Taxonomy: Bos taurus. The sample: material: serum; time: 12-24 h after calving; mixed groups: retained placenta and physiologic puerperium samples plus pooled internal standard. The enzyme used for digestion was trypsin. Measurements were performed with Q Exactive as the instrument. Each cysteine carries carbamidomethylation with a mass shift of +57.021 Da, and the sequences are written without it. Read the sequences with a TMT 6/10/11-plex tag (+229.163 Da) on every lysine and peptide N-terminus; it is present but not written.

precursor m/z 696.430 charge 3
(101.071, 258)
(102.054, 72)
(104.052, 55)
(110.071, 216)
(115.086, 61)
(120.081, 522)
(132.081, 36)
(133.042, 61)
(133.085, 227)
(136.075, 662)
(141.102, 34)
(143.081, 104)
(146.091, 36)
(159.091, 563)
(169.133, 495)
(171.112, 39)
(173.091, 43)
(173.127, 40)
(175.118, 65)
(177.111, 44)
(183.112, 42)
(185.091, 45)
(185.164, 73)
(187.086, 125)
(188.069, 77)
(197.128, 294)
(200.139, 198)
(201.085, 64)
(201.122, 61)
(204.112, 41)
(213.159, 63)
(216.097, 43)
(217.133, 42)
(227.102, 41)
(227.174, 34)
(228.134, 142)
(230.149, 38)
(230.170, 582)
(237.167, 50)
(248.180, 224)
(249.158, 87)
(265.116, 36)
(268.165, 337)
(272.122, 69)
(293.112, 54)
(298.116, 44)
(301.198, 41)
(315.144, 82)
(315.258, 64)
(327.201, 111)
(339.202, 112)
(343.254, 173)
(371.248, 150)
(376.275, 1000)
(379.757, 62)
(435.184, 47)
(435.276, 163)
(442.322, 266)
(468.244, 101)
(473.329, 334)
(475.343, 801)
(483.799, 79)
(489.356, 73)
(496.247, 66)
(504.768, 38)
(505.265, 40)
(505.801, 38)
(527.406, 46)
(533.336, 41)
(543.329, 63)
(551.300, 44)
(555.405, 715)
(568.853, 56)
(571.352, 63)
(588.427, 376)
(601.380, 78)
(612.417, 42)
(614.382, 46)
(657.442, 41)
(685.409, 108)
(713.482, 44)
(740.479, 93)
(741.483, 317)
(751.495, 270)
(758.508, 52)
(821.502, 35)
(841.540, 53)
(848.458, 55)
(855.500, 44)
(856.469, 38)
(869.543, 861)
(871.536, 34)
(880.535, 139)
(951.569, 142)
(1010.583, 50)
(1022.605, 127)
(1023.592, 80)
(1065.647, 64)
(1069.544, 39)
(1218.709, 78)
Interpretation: IVLWQPVAAEYIVK
P(correct): 0.99
Mods: only the fixed ones
Calculated monoisotopic mass: 2086.2596 Da
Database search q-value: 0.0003
Protein: Carboxypeptidase B2 (CPB2, Q2KIG3)
Protein positions: 51-64
Organism: Bos taurus
Stretches of unproven order: P6-V7
Peaks accounted for:
376.275 → y1
475.343 → y2
588.427 → y3
751.495 → y4
880.535 → y5
951.569 → y6
1022.605 → y7
343.254 → b1
442.322 → b2
555.405 → b3
741.483 → b4
869.543 → b5
315.258 → a1
527.406 → a3
115.086 → int AA-CO
143.081 → int AA
169.133 → int PV-CO
171.112 → int VA
173.091 → int AE-CO
185.164 → int VL-CO
197.128 → int PV
201.085 → int AE
213.159 → int VL
265.116 → int EY-CO
268.165 → int PVA
272.122 → int AAE
293.112 → int EY
315.144 → int WQ
339.202 → int PVAA
435.184 → int AAEY
468.244 → int PVAAE
505.265 → int EYIV
101.071 → immonium Q
102.054 → immonium E
136.075 → immonium Y
159.091 → immonium W
230.170 → intact tag